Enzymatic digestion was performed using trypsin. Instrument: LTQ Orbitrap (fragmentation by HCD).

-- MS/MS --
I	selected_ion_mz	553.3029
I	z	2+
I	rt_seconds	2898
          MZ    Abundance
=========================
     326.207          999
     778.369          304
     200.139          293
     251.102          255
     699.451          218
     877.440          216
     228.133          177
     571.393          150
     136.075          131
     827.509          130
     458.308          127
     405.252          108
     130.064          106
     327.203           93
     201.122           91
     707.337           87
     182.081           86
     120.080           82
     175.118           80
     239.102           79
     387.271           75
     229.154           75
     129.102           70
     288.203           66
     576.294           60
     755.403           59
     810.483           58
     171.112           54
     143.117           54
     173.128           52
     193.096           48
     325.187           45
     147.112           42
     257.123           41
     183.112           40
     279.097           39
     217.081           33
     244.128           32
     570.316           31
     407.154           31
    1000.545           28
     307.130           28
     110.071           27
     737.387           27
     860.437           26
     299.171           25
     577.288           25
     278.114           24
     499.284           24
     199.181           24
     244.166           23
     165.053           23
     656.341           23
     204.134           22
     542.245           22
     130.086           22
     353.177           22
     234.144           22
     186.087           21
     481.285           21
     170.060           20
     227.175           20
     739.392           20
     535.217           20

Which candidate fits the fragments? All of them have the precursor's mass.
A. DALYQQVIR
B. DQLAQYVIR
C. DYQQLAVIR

(C)

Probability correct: 0.99
Peak identities: 136.075 Y immonium, 175.118 y1, 251.102 a2, 279.097 b2, 288.203 y2, 387.271 y3, 407.154 b3, 458.308 y4, 535.217 b4, 571.393 y5, 699.451 y6, 810.483 y7-NH3, 827.509 y7